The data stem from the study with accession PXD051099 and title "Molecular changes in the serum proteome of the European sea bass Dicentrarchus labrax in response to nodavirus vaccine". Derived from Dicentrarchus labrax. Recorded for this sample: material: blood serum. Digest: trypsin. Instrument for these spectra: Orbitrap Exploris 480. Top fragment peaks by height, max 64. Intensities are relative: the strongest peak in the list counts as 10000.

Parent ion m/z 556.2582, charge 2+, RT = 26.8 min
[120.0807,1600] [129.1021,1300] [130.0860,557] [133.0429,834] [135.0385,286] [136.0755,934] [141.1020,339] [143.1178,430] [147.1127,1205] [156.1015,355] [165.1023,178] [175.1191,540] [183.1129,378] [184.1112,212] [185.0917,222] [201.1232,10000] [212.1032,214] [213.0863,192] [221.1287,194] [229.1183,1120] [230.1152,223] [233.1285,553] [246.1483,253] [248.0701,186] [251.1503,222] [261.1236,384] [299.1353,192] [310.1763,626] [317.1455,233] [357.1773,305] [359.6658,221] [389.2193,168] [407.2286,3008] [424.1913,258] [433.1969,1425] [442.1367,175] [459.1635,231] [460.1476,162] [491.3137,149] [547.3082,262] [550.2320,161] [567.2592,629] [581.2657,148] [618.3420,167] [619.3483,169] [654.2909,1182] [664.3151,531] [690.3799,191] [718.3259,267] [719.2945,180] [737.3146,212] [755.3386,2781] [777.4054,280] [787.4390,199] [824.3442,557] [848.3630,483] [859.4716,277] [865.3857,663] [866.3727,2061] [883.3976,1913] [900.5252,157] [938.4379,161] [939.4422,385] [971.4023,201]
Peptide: DIQTSC(+57.02)PYK, 0.99
Modified residues: carbamidomethylation on C6; Chemical formula: C47H74N12O17S; Error: +0.3 ppm; From protein: LRRCT domain-containing protein (A0A8P4KES8); Cleavage: one end was not made by the enzyme; Residues the ladder does not order: D1-I2
Annotation: y1-H2O at 129.10; y1-NH3 at 130.09; immonium C(cam) at 133.04; immonium Y at 136.08; y1 at 147.11; a2 at 201.12; internal-QT-H2O at 212.10; b2 at 229.12; internal-QT at 230.12; internal-PY-CO at 233.13; internal-SC(+57.02) at 248.07; internal-PY at 261.12; internal-QTS-H2O at 299.14; y2 at 310.18; internal-QTS at 317.15; b3 at 357.18; y3-H2O at 389.22; y3 at 407.23; y7-H2O++ at 433.20; y4-NH3 at 550.23; y4 at 567.26; y5 at 654.29; y6 at 755.34; y7-H2O at 865.39; y7-NH3 at 866.37; y7 at 883.40